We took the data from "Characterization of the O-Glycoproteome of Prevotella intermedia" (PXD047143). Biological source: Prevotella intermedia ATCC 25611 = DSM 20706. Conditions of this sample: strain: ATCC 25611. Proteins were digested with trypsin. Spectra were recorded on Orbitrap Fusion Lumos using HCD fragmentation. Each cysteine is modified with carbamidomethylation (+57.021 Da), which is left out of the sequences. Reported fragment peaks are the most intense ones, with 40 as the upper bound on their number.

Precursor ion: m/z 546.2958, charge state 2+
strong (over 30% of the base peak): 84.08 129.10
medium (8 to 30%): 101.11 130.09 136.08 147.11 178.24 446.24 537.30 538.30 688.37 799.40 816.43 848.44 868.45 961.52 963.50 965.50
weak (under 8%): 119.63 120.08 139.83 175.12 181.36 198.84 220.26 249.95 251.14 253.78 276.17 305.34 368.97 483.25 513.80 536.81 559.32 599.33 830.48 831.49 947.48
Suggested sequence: KFQEINNAK
Estimated probability: 99%
PTMs: none
Elemental formula: C48H78N14O15
Calculated mass: 1090.5771 Da
Precursor error: -0.1 ppm
Cleavages seen: 6 of 8
Measured neutral mass: 1090.577 Da
Order taken from the database: N6-A8
Assigned peaks:
147.11  y1
446.24  y4
559.32  y5
688.37  y6
816.43  y7
963.50  y8
276.17  b2
129.10  y1-H2O
130.09  y1-NH3
799.40  y7-NH3
101.11  a1
84.08  Imm-K-NH3
120.08  Imm-F